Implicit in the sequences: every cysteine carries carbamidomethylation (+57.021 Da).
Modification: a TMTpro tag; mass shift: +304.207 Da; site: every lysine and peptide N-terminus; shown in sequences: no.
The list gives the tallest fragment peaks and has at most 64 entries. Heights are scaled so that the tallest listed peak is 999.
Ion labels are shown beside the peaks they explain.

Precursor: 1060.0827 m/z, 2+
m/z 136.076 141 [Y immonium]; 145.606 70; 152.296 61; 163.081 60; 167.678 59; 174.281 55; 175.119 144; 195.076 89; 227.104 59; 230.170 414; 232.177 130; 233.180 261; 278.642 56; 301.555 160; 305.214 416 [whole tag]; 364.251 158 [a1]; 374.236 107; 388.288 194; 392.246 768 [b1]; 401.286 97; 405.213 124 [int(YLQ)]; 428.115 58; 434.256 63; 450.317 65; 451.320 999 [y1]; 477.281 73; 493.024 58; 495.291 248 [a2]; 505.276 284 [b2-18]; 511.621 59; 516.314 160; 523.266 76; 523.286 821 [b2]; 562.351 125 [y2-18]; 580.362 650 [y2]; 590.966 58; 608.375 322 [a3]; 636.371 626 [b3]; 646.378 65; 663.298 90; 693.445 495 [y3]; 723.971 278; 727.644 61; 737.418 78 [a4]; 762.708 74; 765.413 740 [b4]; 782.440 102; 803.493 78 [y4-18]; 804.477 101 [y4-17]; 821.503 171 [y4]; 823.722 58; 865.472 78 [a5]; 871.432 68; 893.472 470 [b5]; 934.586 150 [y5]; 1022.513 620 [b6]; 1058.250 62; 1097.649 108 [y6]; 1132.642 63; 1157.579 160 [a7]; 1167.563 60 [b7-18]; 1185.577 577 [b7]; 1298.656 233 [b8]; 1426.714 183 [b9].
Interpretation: SMIEQEYLQIEK
Chance of being right: 0.99
Formula: C82[13C]14H157N17[15N]4O29S
Bonds covered: 11 of 11
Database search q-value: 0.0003
Source protein: Tudor domain-containing protein 7 (Tdrd7, Q9R1R4)
Species: Rattus norvegicus
Measured neutral mass: 2118.151 Da
Residues the ladder does not order: none

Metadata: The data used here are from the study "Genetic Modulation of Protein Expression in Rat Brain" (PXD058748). Source species: Rattus norvegicus. Recorded for this sample: material: whole brain. Enzymatic digestion was performed using trypsin. MS2 spectra: HCD, acquired on Orbitrap Fusion.